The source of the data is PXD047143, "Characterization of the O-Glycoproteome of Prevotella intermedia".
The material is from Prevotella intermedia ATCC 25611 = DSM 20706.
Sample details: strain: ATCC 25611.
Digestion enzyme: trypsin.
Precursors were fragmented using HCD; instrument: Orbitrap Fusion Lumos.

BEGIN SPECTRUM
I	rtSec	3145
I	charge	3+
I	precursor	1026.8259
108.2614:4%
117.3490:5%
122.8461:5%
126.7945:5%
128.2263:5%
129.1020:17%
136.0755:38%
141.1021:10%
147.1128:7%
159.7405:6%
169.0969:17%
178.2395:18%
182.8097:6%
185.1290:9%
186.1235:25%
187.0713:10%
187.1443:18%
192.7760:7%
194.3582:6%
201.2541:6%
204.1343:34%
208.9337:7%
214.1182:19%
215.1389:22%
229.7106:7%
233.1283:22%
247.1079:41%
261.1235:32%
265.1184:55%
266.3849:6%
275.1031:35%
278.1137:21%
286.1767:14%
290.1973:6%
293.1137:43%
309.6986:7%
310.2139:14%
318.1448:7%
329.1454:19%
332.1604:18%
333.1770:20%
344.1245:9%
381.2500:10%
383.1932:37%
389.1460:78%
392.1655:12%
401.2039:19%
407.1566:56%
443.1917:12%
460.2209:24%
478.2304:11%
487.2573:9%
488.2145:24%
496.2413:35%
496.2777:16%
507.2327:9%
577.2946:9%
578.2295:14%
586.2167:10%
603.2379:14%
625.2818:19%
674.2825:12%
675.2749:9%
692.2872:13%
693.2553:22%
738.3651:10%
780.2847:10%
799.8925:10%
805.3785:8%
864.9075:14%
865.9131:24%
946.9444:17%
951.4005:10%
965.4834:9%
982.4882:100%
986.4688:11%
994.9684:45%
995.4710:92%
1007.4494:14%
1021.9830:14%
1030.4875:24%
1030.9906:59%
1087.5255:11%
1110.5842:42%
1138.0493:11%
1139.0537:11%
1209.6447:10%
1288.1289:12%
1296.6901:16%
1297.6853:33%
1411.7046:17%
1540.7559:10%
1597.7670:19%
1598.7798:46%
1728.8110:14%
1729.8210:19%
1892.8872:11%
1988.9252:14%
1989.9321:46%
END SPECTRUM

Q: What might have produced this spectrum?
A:
* EYNVDALTIAPYMGEDSVKPFLEYEGK - confident

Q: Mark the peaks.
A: {"129.1020": "y1-H2O+", "136.0755": "imm Y", "141.1021": "int(AP-CO)", "147.1128": "y1+", "169.0969": "int(AP)", "185.1290": "int(AL)", "186.1235": "y2-H2O+", "187.0713": "int(DA)", "187.1443": "int(LT-CO)", "204.1343": "y2+", "214.1182": "int(NV)", "215.1389": "int(LT)", "233.1283": "int(PY-CO)", "261.1235": "int(PY)", "265.1184": "a2+", "275.1031": "b2-H2O+", "278.1137": "int(YN)", "286.1767": "int(ALT)", "293.1137": "b2+", "329.1454": "int(NVD)", "332.1604": "int(APY)", "333.1770": "y3+", "389.1460": "b3-H2O+", "392.1655": "int(PYM)", "401.2039": "int(DALT)", "407.1566": "b3+", "478.2304": "y4-H2O+", "487.2573": "int(PFLE)", "488.2145": "b4-H2O+", "496.2413": "y4+", "578.2295": "int(PYMGE)", "603.2379": "b5-H2O+", "625.2818": "y5+", "674.2825": "b6-H2O+", "692.2872": "b6+", "693.2553": "int(PYMGED)", "738.3651": "y6+", "805.3785": "b7+", "864.9075": "y15++", "982.4882": "y8+", "994.9684": "y17++", "995.4710": "y17++ 13C", "1021.9830": "y18-NH3++", "1030.4875": "y18++", "1030.9906": "y18++ 13C", "1110.5842": "y9+", "1209.6447": "y10+", "1296.6901": "y11+", "1411.7046": "y12+", "1540.7559": "y13+", "1597.7670": "y14+", "1728.8110": "y15+", "1729.8210": "y15+ 13C", "1988.9252": "y17+"}

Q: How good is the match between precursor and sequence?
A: Calculated m/z: 1026.8266; error: -0.7 ppm.

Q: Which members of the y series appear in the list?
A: y1, y2, y3, y4, y5, y6, y8, y9, y10, y11, y12, y13, y14, y15, y17 and y18.